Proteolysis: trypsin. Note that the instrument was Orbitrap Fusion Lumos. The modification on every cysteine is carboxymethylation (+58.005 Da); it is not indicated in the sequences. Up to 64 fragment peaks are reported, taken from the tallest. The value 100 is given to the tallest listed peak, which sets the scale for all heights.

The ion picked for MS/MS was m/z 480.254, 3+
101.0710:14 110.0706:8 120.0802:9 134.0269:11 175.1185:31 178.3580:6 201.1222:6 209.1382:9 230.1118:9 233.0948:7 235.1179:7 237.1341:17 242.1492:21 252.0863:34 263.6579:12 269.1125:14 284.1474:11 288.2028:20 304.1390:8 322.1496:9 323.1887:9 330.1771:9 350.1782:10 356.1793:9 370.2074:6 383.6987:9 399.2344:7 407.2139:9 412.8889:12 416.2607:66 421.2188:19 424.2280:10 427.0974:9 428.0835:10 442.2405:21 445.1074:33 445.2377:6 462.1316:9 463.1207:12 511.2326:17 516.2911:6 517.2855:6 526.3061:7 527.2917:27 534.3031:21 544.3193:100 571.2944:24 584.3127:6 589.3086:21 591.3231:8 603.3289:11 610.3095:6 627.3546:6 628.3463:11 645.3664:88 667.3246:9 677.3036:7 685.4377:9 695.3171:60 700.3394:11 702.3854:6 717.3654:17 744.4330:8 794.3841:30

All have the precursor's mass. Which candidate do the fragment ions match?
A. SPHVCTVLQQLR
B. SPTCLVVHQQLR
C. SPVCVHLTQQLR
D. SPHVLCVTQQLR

Answer: D, SPHVLCVTQQLR.

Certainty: 0.99
Explained peaks: 101.0710 -> Imm-Q | 110.0706 -> Imm-H | 175.1185 -> y1 | 201.1222 -> int VT | 209.1382 -> int HV-CO | 230.1118 -> int TQ | 235.1179 -> int PH | 237.1341 -> int HV | 242.1492 -> int QL | 288.2028 -> y2 | 304.1390 -> b3-H2O | 322.1496 -> b3 | 323.1887 -> y5++ | 370.2074 -> int QQL | 399.2344 -> y3-NH3 | 416.2607 -> y3 | 421.2188 -> b4 | 511.2326 -> int HVLC | 516.2911 -> b5-H2O | 526.3061 -> y4-H2O | 527.2917 -> y4-NH3 | 534.3031 -> b5 | 544.3193 -> y4 | 627.3546 -> y5-H2O | 628.3463 -> y5-NH3 | 645.3664 -> y5 | 667.3246 -> a6 | 677.3036 -> b6-H2O | 695.3171 -> b6 | 744.4330 -> y6 | 794.3841 -> b7